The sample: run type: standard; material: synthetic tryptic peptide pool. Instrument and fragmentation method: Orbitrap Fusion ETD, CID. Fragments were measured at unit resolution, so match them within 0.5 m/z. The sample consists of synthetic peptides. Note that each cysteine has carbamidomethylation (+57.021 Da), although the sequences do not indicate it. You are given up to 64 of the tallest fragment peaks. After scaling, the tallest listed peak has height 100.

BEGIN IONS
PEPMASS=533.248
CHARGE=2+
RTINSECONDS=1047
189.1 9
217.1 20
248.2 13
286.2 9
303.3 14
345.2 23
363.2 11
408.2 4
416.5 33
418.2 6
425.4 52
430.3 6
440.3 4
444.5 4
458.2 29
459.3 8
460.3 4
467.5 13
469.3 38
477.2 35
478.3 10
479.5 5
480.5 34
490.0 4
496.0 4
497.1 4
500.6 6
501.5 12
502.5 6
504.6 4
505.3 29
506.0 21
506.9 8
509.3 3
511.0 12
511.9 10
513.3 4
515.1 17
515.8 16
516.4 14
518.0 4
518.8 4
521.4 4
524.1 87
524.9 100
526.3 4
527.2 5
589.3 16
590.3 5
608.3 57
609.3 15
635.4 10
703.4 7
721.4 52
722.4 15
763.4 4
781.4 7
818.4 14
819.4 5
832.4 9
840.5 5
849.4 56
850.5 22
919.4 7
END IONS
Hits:
1) SEQLMNDTK, probability 99%
Modifications: none
Calculated monoisotopic mass: 1064.4808 Da
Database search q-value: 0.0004
Order not fixed by the main ion series: S1-E2
Peak labels: 189.1 [a2], 217.1 [b2], 248.2 [y2], 345.2 [b3], 363.2 [y3], 425.4 [y7 2+], 430.3 [a4], 440.3 [b4-H2O], 458.2 [b4], 477.2 [y4], 478.3 [y4 iso1], 524.1 [p-H2O 2+], 589.3 [b5], 608.3 [y5], 609.3 [y5 iso1], 721.4 [y6], 722.4 [y6 iso1], 818.4 [b7], 819.4 [b7 iso1], 832.4 [y7-NH3], 849.4 [y7], 850.5 [y7 iso1], 919.4 [b8]